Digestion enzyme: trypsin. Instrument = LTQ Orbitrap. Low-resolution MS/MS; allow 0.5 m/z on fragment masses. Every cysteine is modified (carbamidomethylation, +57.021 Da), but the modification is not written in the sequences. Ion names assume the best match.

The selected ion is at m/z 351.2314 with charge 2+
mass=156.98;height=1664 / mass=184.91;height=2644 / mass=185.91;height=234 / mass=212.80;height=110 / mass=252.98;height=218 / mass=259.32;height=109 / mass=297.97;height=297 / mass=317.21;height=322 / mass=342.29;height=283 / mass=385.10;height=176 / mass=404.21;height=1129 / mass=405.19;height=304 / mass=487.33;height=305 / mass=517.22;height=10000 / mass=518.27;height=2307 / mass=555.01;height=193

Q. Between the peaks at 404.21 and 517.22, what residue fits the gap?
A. Difference 113.01, in line with leucine or isoleucine (L/I) (residue mass 113.08).

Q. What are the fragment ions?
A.
y3: 317.21
y4: 404.21
y5: 517.22
b2: 184.91
b3: 297.97
b4: 385.10
a2: 156.98
prec-18^2+: 342.29
y4 iso1: 405.19
y5 iso1: 518.27

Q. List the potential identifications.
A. ALISGLK
Confidence: 0.98